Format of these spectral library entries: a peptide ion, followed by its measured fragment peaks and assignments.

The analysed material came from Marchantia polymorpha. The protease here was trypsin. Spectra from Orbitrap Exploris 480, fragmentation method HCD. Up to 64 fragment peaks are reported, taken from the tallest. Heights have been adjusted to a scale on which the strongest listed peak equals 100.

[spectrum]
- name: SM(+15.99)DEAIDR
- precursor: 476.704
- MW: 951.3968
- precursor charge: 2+
     mass Abundance Annotation
   129.07         3
   129.10        30
   130.09        12
   136.04         8
   143.08        12
   147.11        17
   154.05        20
   169.13        20
   171.08        14 b(2)-CH4SO
   175.12        19      y(1)
   180.10       100
   197.13        13
   200.04         6
   215.14         5
   235.07        18      b(2)
   239.15         4
   240.10         7
   240.13        11
   243.13         5
   244.10         6
   257.16        20
   258.11         7
   258.14        31
   261.13        22
   270.14        12
   275.17        28
   286.10         5 b(3)-CH4SO
   288.16         5
   290.15         5      y(2)
   304.10         4
   337.18         5
   348.16         3
   369.18         9
   371.19         5
   386.20        26  y(3)-NH3
   387.70        11
   399.19         4
   401.19         4
   403.23         7      y(3)
   404.21        20
   411.19         3
   417.18         8
   417.20         6
   435.19         5
   444.25        12
   444.71         9 prec-CH4SO^2
   474.27        16      y(4)
   484.27         4
   517.30        10
   546.22         3
   564.23         5
   603.31         9      y(5)
   604.33        14
   613.32         4
   673.35         7
   674.34         5
   691.36        67
   701.34         4
   718.34        41      y(6)
   747.38         4
   757.38         3
   774.40        40
   820.39         5
   838.40        33
P(correct): 0.99

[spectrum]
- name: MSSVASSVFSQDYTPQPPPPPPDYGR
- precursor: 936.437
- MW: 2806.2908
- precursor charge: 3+
     mass Abundance Annotation
   120.08        11 F immonium
   121.39         5
   126.05        25
   129.10         8
   130.07         6
   136.08        12 Y immonium
   143.12         9 VA-CO internal
   147.11         5
   155.08         5
   159.09        23
   167.12        11 PP-CO internal
   171.11         9 VA internal
   175.09         8
   175.12         6      y(1)
   185.09         4
   195.11        26 PP internal
   198.12         8 PQ-CO internal
   219.08         5      b(2)
   226.12        41 PQ internal
   256.13         5
   288.10         8  b(3)-H2O
   299.14         9
   306.11         4      b(3)
   327.17        10 TPQ internal
   331.12         7 SQD internal
   345.18         5 SSVA internal
   352.67        16    y(6)^2
   370.21         7
   373.21        11
   387.17         7  b(4)-H2O
   395.20        25      y(3)
   398.20         7
   401.20        29    y(7)^2
   449.72        81    y(8)^2
   460.24         7
   476.22         4      b(5)
   481.24         8
   498.25        59    y(9)^2
   504.25         6 PPPPD internal
   546.78       100   y(10)^2
   600.30         5
   607.28        10      y(5)
   614.26         5
   628.29         9
   644.31         6
   653.32         4
   704.34        20      y(6)
   713.33         5
   731.34        10  b(8)-H2O
   742.31         4
   749.35         7      b(8)
   801.39        43      y(7)
   833.44         5
   898.44        74      y(8)
   920.47         4
   995.49        64      y(9)
   999.50         9
  1092.39         4
  1092.55        90     y(10)
  1155.45         4
  1226.53         7     b(12)
  1282.62         4
  1305.64         7
  1317.66        23     y(12)
P(correct): 0.99

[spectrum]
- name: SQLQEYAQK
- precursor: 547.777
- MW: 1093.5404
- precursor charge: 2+
     mass Abundance Annotation
   126.05         3
   129.07         3
   129.10        16  y(1)-H2O
   130.09         8  y(1)-NH3
   131.12         3
   136.08         8 Y immonium
   147.11        16      y(1)
   164.03         5
   171.08         4
   173.13         2
   181.06        27
   185.16         5
   188.10         6      a(2)
   197.13         5
   198.09         4  b(2)-H2O
   199.07        12  b(2)-NH3
   200.10         6 AQ internal
   216.10       100      b(2)
   225.12         5
   239.15         3
   240.13         5
   242.15        12 QL internal
   257.16         9  y(2)-H2O
   258.11         6 QE internal
   258.14        17  y(2)-NH3
   275.17        13      y(2)
   284.16         5
   311.17         4  b(3)-H2O
   312.15         3  b(3)-NH3
   329.18        10      b(3)
   346.14         3 EYA-H2O internal
   346.21        23      y(3)
   353.18         3 LQE-H2O internal
   363.17         4 YAQ internal
   364.15         3 EYA internal
   371.19        10 LQE internal
   404.14         7
   421.17         5 QEY internal
   432.21         3
   433.73         3
   474.20         3
   475.18         6
   482.22         4
   492.21         5 QEYA internal
   495.25         3 y(8)-H2O^2
   509.27        22      y(4)
   534.26         3 LQEY internal
   538.76         4
   539.25         3
   560.27         3
   587.28         3
   605.29         4
   620.31         4
   638.31        27      y(5)
   732.32         3  b(6)-NH3
   748.36         7  y(6)-H2O
   749.35        22      b(6)
   766.37        26      y(6)
   844.42         3
   862.43         3  y(7)-NH3
   863.41         3
   879.45        48      y(7)
   990.49         6  y(8)-NH3
  1072.55        12
P(correct): 0.99

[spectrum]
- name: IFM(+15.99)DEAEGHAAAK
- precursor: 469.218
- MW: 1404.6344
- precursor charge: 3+
     mass Abundance Annotation
   120.08        37 F immonium
   127.09        11
   129.10        29  y(1)-H2O
   130.09        21  y(1)-NH3
   131.08        13
   136.08        11
   147.11        33      y(1)
   155.08        13
   159.08         6
   171.11         5
   187.07         9
   193.10         9
   199.11         6
   201.09         5
   213.09         7
   214.09        21
   218.15         7      y(2)
   230.15         6
   233.13        10
   233.16        18      a(2)
   248.16         9
   249.14         6    y(5)^2
   256.13        10
   256.18         6
   263.07         6
   277.09         9
   322.67         6
   334.11         7
   345.21        31
   349.22         8
   357.22         9
   360.22         8      y(4)
   364.19         9
   378.18         6
   384.22         8
   396.19         7
   397.73         6
   402.23        81
   406.73        26
   410.19         5
   440.26         6
   447.59         9
   456.27        15
   458.27        16
   487.30         7
   498.78         9
   501.30        63
   515.29        43
   554.30        10      y(6)
   573.25         6   y(11)^2
   593.83        12
   614.39        35
   616.34        21
   624.37         7
   644.33       100
   683.34        11      y(7)
   697.42         7
   699.38         6
   727.37        13
   754.38        11      y(8)
   791.37        42
   876.46        10
   904.45         9
   998.45        13     y(10)
P(correct): 0.99